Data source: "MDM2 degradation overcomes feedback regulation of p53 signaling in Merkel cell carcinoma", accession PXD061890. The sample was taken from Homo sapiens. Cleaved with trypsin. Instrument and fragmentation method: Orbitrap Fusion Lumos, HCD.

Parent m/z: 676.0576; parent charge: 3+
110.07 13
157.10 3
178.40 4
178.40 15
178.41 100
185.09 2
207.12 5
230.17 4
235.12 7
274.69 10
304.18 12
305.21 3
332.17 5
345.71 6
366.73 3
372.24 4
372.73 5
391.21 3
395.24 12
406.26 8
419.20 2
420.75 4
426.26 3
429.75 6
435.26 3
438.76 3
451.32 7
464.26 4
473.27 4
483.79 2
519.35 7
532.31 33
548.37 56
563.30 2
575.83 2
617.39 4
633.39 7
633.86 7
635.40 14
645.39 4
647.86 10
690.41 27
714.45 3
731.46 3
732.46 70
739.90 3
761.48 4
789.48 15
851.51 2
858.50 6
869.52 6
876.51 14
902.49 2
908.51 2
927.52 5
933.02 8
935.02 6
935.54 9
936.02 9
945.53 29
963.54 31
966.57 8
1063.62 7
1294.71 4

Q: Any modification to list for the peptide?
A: The answer is yes: a TMTpro tag on the N-terminus and a TMTpro tag on K14.

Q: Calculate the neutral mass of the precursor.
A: M = (m/z − 1.00728) × 3 = 2025.151 Da.

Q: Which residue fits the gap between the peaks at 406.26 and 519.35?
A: The residue matching the gap of 113.09 is leucine or isoleucine (L/I), residue mass 113.08.

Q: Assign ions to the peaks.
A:
| m/z | ion |
|---|---|
| 451.32 | y(1) +K[+304.2071] |
| 548.37 | y(2) +P |
| 274.69 | y(2) 2+ |
| 635.40 | y(3) +S |
| 732.46 | y(4) +P |
| 366.73 | y(4) 2+ |
| 869.52 | y(5) +H |
| 435.26 | y(5) 2+ |
| 966.57 | y(6) +P |
| 483.79 | y(6) 2+ |
| 1063.62 | y(7) +P |
| 532.31 | y(7) 2+ |
| 575.83 | y(8) 2+ +S |
| 406.26 | b(1) +[+304.2071]-T |
| 519.35 | b(2) +L |
| 633.39 | b(3) +N |
| 690.41 | b(4) +G |
| 789.48 | b(5) +V |
| 876.51 | b(6) +S |
| 963.54 | b(7) +S |
| 1294.71 | b(10) +PPH |
| 647.86 | b(10) 2+ |
| 739.90 | b(12) 2+ +PS |
| 617.39 | y(3)-H2O |
| 714.45 | y(4)-H2O |
| 851.51 | y(5)-H2O |
| 426.26 | y(5)-H2O 2+ |
| 858.50 | b(6)-H2O |
| 945.53 | b(7)-H2O |
| 761.48 | a(5) |
| 157.10 | GV internal |
| 185.09 | SP internal |
| 207.12 | PH-CO internal |
| 235.12 | PH internal |
| 332.17 | PPH internal |
| 419.20 | SPPH internal |
| 110.07 | imm H |
| 305.21 | cleaved tag |

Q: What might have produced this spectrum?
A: [+304.2071]-TLNGVSSPPHPSPK[+304.2071]
Probability correct: 99%
Also possible: none close

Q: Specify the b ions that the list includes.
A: b1, b2, b3, b4, b5, b6, b7, b10 and b12.

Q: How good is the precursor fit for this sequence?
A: m/z (calc) = 676.0574; error = +0.3 ppm.